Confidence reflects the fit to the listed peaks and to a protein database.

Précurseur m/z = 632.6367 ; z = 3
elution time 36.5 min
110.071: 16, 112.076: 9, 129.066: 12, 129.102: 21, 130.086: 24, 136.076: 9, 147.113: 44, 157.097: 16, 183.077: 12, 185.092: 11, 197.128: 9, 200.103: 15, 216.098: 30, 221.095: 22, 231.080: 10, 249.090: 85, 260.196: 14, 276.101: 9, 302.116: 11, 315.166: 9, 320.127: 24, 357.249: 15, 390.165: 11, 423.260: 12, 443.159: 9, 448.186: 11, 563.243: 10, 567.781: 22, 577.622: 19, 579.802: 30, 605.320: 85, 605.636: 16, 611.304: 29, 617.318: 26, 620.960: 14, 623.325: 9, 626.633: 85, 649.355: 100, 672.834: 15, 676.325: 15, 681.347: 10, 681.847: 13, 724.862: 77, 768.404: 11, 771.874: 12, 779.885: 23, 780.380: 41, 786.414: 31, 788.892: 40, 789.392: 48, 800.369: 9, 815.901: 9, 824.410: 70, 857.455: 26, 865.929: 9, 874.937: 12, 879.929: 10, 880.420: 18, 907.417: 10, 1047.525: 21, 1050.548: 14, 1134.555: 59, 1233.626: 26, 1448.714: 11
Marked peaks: 110.071: imm H, 129.102: y1-H2O, 130.086: y1-NH3, 136.076: imm Y, 147.113: y1, 185.092: b2-CH4SO, 200.103: internal AQ, 216.098: internal QS, 221.095: a2, 231.080: b2-H2O, 249.090: b2, 260.196: y2, 302.116: b3-H2O, 315.166: internal SQV, 320.127: b3, 390.165: internal PEY, 423.260: y3, 448.186: b4, 567.781: y9^2, 611.304: parent-CH4SO^3, 617.318: y10^2, 626.633: parent-H2O^3, 649.355: y5, 672.834: y11-NH3^2, 681.347: y11^2, 681.847: y11^2 iso1, 724.862: y12^2, 768.404: y6-H2O, 779.885: y13-H2O^2, 780.380: y13-NH3^2, 786.414: y6, 788.892: y13^2, 789.392: y13^2 iso1, 815.901: y14-NH3^2, 824.410: y14^2, 857.455: y7, 865.929: y15-H2O^2, 874.937: y15^2, 1047.525: y8, 1134.555: y9, 1233.626: y10, 1448.714: y12
Candidates:
1. M[Oxidation]TAQSQVSW[Trp->Kynurenin]AHPEYIK [90%]
PTMs: oxidation on M1 and oxidation to kynurenine on W9 | Precursor mass error: -0.0 ppm | Bond coverage: 14 of 15 | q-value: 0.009 | Order not shown by the fragments: P12-E13

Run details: Source organism: Caenorhabditis elegans. Conditions of this sample: treatment: BS3 cross-linking; dose: 0.5 mM BS3; extract: in-gel trypsin digest of cross-linked bands. The protein sample was treated with trypsin for digestion. Instrument | Orbitrap Ascend.